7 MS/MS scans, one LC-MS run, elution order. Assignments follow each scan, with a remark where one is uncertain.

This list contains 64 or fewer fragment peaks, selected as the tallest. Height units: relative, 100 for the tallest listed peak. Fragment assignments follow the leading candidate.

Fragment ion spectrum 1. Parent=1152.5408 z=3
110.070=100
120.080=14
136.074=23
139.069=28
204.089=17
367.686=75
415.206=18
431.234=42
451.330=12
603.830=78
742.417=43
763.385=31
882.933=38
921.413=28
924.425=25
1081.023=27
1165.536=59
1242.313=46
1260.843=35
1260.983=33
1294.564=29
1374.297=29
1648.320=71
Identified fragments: 742.417 = y(7), 1081.023 = y(22)^2, 1165.536 = b(10), 1294.564 = b(11), 431.234 = y(8)-H2O^2, 882.933 = y(18)-H2O^2, 110.070 = immonium H
Candidate sequences:
* [+304.2071]-DGGEAGESSAEPPPSDMGTVGGQASHPQTLGAR via the M+1 peak (confidence 60%)

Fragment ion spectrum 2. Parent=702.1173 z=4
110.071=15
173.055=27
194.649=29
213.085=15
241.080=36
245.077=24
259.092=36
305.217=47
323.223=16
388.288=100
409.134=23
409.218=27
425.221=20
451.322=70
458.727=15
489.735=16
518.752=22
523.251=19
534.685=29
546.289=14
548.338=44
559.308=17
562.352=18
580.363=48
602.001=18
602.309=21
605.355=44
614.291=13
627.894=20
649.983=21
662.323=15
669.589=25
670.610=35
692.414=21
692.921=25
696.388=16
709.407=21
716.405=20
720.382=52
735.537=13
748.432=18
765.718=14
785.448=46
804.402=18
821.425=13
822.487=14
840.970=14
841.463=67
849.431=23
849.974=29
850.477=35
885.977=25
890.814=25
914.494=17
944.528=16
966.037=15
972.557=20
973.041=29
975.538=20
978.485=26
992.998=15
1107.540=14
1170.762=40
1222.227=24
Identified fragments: 451.322 = y(1), 580.363 = y(2), 709.407 = y(3), 822.487 = y(4), 627.894 = y(5)^2, 692.414 = y(6)^2, 785.448 = y(8)^2, 849.974 = y(9)^2, 914.494 = y(10)^2, 548.338 = b(2), 605.355 = b(3), 720.382 = b(4), 849.431 = b(5), 425.221 = b(5)^2, 978.485 = b(6), 489.735 = b(6)^2, 562.352 = y(2)-H2O, 748.432 = y(7)-NH3^2, 840.970 = y(9)-H2O^2, 841.463 = y(9)-NH3^2, 305.217 = intact tag, 692.921 = y(6)^2+i, 850.477 = y(9)^2+i
Candidate sequences:
* DK[+304.2071]GDEEEEGEEK[+304.2071]LEEK[+304.2071] (confidence 99%)
Mods: a TMTpro tag on K2, a TMTpro tag on K12 and a TMTpro tag on K16 | Precursor error: +0.6 ppm | Matched intensity: 44% | Backbone bonds with an ion: 13 of 15 | Protein: Calnexin (CANX, P27824)

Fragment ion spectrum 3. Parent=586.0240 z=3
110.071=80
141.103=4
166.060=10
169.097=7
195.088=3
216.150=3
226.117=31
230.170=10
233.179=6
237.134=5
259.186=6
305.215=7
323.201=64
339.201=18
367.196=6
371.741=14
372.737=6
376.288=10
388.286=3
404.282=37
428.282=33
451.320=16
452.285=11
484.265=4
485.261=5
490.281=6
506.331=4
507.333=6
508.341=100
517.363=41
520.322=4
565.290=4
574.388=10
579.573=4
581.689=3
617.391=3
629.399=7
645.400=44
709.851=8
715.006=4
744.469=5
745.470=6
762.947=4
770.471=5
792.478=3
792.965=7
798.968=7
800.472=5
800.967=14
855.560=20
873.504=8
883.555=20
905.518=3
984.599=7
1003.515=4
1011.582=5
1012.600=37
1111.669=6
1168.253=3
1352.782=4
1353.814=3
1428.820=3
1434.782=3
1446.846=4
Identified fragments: 451.320 = y(1), 508.341 = y(2), 645.400 = y(3), 323.201 = y(3)^2, 744.469 = y(4), 372.737 = y(4)^2, 873.504 = y(5), 1352.782 = y(10), 404.282 = b(1), 517.363 = b(2), 574.388 = b(3), 770.471 = b(5), 883.555 = b(6), 1012.600 = b(7), 1111.669 = b(8), 376.288 = a(1), 855.560 = a(6), 984.599 = a(7), 195.088 = internal-HG, 237.134 = internal-VH, 367.196 = internal-LGD[-18.0106]V, 110.071 = immonium H, 305.215 = intact tag
Candidate sequences:
* [+304.2071]-VLGD[-18.0106]VIEVHGK[+304.2071] (confidence 90%)
Mods: a TMTpro tag on the N-terminus, dehydration on D4 and a TMTpro tag on K11 | Precursor error: -2.2 ppm | Matched intensity: 65% | Backbone bonds with an ion: 9 of 10 | Protein: Alpha-crystallin B chain (CRYAB, P02511)

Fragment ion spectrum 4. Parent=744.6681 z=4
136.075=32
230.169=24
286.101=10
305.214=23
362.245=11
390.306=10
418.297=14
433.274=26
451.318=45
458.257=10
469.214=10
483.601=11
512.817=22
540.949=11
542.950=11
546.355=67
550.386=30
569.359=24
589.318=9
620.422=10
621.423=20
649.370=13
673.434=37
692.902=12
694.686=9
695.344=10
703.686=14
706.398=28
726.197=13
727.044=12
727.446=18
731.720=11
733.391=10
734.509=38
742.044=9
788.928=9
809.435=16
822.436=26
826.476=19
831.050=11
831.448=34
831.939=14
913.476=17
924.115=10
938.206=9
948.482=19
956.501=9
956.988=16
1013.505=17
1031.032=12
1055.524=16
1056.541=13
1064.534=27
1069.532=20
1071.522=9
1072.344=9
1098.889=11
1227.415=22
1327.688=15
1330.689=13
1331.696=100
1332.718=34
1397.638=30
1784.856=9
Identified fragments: 451.318 = y(1), 550.386 = y(2), 621.423 = y(3), 734.509 = y(4), 512.817 = b(4)^2, 569.359 = b(5)^2, 649.370 = b(6)^2, 706.398 = b(7)^2, 831.448 = b(9)^2, 956.501 = b(11)^2, 1013.505 = b(12)^2, 1031.032 = y(15)-H2O^2, 822.436 = b(9)-H2O^2, 1055.524 = b(13)-NH3^2, 136.075 = immonium Y, 305.214 = intact tag
Candidate sequences:
* [+304.2071]-K[+304.2071]GTEIC[+57.0215]NYSYSNTILAVK[+304.2071] via the M+2 peak (confidence 98%)
Mods: a TMTpro tag on the N-terminus, a TMTpro tag on K1, carbamidomethylation on C6 and a TMTpro tag on K18 | Matched intensity: 32% | Backbone bonds with an ion: 11 of 17 | Protein: WD repeat domain phosphoinositide-interacting protein 2 (WIPI2, Q9Y4P8)

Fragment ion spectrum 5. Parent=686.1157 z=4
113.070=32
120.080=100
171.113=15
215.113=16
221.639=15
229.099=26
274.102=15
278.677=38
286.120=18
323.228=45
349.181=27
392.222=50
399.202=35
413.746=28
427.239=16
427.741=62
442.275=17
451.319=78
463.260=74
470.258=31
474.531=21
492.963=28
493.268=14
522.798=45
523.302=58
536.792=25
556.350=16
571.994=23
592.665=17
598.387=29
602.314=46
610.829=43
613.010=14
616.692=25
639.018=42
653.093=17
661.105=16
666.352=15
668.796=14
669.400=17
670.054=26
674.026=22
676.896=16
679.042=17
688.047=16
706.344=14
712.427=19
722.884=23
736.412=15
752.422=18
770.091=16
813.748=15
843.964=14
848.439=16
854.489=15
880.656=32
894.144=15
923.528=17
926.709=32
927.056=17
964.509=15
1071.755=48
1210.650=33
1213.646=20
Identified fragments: 451.319 = y(1), 598.387 = y(2), 712.427 = y(3), 669.400 = b(3), 392.222 = b(4)^2, 854.489 = b(5), 427.741 = b(5)^2, 463.260 = b(6)^2, 536.792 = b(7)^2, 602.314 = b(8)^2, 666.352 = b(9)^2, 722.884 = b(10)^2, 752.422 = y(4)-NH3, 286.120 = internal-PMG, 399.202 = internal-IPMG, 120.080 = immonium F
Candidate sequences:
* [+304.2071]-LNHNAAFMQIPMGLEGNFK[+304.2071] via the M+1 peak (confidence 95%)
Mods: a TMTpro tag on the N-terminus and a TMTpro tag on K19 | Matched intensity: 36% | Backbone bonds with an ion: 11 of 18 | Protein: Elongation factor G, mitochondrial (GFM1, Q96RP9)

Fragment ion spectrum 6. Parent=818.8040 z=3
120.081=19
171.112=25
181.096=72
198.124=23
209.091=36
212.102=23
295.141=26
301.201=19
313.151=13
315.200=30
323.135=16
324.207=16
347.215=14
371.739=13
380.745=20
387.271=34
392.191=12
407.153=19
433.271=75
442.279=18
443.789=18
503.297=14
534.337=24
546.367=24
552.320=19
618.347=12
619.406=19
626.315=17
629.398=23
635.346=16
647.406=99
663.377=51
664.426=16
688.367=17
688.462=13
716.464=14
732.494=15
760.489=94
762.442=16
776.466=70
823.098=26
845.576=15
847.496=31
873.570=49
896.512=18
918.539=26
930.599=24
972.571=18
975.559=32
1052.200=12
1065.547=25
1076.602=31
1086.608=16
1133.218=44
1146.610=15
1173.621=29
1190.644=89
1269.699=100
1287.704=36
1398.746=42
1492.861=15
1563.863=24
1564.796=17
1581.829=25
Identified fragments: 387.271 = y(3), 534.337 = y(4), 663.377 = y(5), 776.466 = y(6), 847.496 = y(7), 918.539 = y(8), 975.559 = y(9), 1076.602 = y(10), 1190.644 = y(11), 1287.704 = y(12), 1581.829 = y(16), 433.271 = b(1), 647.406 = b(3), 760.489 = b(4), 873.570 = b(5), 930.599 = b(6), 1173.621 = y(11)-NH3, 1269.699 = y(12)-H2O, 635.346 = y(12)-H2O^2, 1564.796 = y(16)-NH3, 629.398 = b(3)-H2O, 619.406 = a(3), 732.494 = a(4), 845.576 = a(5), 171.112 = internal-LG, 181.096 = internal-PT[-18.0106], 212.102 = internal-PN, 295.141 = internal-T[-18.0106]PN, 313.151 = internal-PNT, 392.191 = internal-PT[-18.0106]PN, 120.081 = immonium F
Candidate sequences:
* [+304.2071]-QLTLLGGPT[-18.0106]PNTGAALEFVLR (confidence 80%)

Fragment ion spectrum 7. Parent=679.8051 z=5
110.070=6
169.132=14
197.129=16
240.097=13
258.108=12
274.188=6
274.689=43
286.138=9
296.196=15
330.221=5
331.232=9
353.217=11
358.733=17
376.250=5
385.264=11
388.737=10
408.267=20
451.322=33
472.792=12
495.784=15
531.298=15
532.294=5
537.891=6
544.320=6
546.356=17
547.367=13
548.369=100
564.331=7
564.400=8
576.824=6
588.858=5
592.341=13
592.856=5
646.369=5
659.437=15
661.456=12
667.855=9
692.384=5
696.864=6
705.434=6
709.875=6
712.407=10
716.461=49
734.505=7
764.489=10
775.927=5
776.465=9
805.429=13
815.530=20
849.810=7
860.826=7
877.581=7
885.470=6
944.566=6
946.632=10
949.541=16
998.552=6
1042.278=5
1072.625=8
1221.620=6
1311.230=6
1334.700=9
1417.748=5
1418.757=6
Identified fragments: 451.322 = y(1), 548.369 = y(2), 274.689 = y(2)^2, 661.456 = y(3), 331.232 = y(3)^2, 946.632 = y(6), 376.250 = b(1), 546.356 = b(3), 659.437 = b(4), 716.461 = b(5), 815.530 = b(6), 944.566 = b(7), 1072.625 = b(8), 169.132 = internal-PV-CO, 197.129 = internal-PV, 240.097 = internal-EQ-H2O, 258.108 = internal-EQ, 286.138 = internal-GVE, 296.196 = internal-PVV, 110.070 = immonium H
Candidate sequences:
* [+304.2071]-ALGLGVEQLPVVFEDVVLHQATILPK[+304.2071] via the M+1 peak (confidence 90%)
Mods: a TMTpro tag on the N-terminus and a TMTpro tag on K26 | Matched intensity: 53% | Backbone bonds with an ion: 11 of 25 | Protein: Fatty acid synthase (FASN, P49327)

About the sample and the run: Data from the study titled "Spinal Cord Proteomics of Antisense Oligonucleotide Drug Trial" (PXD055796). Derived from Homo sapiens. The sample: run type: fraction series; material: spinal cord tissue; extract: high-pH reversed-phase peptide fraction; fraction: 25. enzyme=trypsin. Precursors were fragmented using HCD; instrument: Orbitrap Astral.